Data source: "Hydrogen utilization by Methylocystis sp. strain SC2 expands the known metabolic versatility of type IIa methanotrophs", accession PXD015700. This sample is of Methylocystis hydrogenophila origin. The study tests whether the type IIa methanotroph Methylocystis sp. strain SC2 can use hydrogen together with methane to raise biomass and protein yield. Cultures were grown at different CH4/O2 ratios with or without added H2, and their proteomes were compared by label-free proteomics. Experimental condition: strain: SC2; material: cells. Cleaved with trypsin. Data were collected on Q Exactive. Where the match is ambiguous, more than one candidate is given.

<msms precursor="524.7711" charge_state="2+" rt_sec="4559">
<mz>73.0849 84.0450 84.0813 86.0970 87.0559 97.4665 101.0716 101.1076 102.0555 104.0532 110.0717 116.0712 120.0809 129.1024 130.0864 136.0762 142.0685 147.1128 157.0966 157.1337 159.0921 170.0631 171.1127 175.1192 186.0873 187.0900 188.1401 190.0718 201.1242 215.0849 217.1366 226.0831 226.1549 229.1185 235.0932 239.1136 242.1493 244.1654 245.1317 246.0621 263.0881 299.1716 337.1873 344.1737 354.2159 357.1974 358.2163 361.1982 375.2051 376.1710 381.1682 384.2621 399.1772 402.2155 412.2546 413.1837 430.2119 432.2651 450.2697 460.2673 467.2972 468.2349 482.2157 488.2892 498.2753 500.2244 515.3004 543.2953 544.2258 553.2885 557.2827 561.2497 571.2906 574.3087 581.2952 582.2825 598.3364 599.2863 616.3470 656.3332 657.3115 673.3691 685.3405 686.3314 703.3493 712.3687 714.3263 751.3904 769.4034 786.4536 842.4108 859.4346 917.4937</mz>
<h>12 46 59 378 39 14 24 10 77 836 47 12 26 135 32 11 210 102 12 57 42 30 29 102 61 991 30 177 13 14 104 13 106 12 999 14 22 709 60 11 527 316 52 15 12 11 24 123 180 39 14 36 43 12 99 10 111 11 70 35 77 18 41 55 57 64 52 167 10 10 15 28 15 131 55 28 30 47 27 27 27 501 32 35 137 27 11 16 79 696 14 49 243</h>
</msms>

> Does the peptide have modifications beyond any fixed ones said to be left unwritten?
The answer is no.

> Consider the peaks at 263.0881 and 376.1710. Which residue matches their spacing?
Taking the difference yields 113.0829, in agreement with leucine or isoleucine (L/I), residue mass 113.0841.

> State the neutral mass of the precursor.
1047.528 Da [(m/z − 1.00728) × 2].

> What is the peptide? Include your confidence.
MMLGQLMPK (confident, 99%)

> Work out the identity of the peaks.
y1+ = 147.1128, y2+ = 244.1654, y3+ = 375.2051, y4+ = 488.2892, y5+ = 616.3470, y6+ = 673.3691, y6++ = 337.1873, y7+ = 786.4536, y8+ = 917.4937, b2+ = 263.0881, b3+ = 376.1710, b5+ = 561.2497, y1-H2O+ = 129.1024, y1-NH3+ = 130.0864, y2-H2O+ = 226.1549, y3-H2O+ = 357.1974, b5-NH3+ = 544.2258, b6-NH3+ = 657.3115, a2+ = 235.0932, internal-LG = 171.1127, internal-GQ = 186.0873, internal-ML-CO = 217.1366, internal-QL = 242.1493, internal-ML = 245.1317, internal-LGQ = 299.1716, internal-LGQL = 412.2546, internal-MLGQ = 430.2119, Q-NH3 immonium = 84.0450, K-NH3 immonium = 84.0813, L/I immonium = 86.0970, Q immonium = 101.0716, K immonium = 101.1076, M immonium = 104.0532

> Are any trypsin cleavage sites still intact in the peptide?
No missed sites.

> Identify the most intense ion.
m/z 235.0932, ion a2+, the first 2 residues (MM), charge 1+, minus CO.

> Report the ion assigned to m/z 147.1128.
m/z: 147.1128 | Ion: y1+ | Description: the last residue (K), charge 1+